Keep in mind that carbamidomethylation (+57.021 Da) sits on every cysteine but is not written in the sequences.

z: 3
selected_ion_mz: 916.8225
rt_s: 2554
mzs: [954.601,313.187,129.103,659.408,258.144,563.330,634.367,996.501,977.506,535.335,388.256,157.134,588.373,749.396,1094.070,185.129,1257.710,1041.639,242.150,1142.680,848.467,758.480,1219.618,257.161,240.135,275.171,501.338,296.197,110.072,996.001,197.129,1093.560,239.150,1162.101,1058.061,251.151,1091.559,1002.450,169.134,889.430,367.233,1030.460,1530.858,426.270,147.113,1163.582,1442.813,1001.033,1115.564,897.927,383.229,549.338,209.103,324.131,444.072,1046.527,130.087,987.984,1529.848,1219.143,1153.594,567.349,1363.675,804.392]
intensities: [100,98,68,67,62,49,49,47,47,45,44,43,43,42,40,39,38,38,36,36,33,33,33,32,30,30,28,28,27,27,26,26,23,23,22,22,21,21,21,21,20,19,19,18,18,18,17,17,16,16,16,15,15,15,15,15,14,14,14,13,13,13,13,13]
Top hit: ALQLHADVENQSGKDTSPVVASLLQK
Certainty: 99%
Not ruled out: none close
Modified residues: none
Chemical formula: C118H198N34O41
Mass error: +0.1 ppm
Matched intensity: 89%
Bond coverage: 23 of 25
Source protein: Arrestin domain-containing protein 1 (ARRDC1, Q8N5I2)
Taxon: Homo sapiens
Precursor neutral mass: 2747.446 Da
Residues whose order the peaks leave open: A1-L2, P18-V19
Identified fragments:
* 147.113 = y1
* 275.171 = y2
* 388.256 = y3
* 501.338 = y4
* 588.373 = y5
* 659.408 = y6
* 758.480 = y7
* 954.601 = y9
* 1041.639 = y10
* 1142.680 = y11
* 1257.710 = y12
* 1442.813 = y14
* 1529.848 = y15
* 1058.061 = y20++
* 1093.560 = y21++
* 1162.101 = y22++
* 185.129 = b2
* 313.187 = b3
* 426.270 = b4
* 563.330 = b5
* 634.367 = b6
* 749.396 = b7
* 848.467 = b8
* 977.506 = b9
* 1091.559 = b10
* 1219.618 = b11
* 1363.675 = b13
* 897.927 = b17++
* 996.001 = b19++
* 129.103 = y1-H2O
* 130.087 = y1-NH3
* 257.161 = y2-H2O
* 258.144 = y2-NH3
* 1153.594 = y22-NH3++
* 889.430 = b17-NH3++
* 1115.564 = b22-H2O++
* 157.134 = a2
* 535.335 = a5
* 169.134 = PV-CO internal
* 197.129 = PV internal
* 209.103 = HA internal
* 242.150 = LQ internal
* 251.151 = LH internal
* 296.197 = PVV internal
* 324.131 = HAD internal
* 367.233 = PVVA internal
* 383.229 = SPVV internal
* 567.349 = PVVASL internal
* 110.072 = imm H
* 996.501 = b19++ isotope
* 1094.070 = y21++ isotope
* 1530.858 = y15 isotope

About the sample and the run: The sample under study is from Homo sapiens. Fragmented using HCD.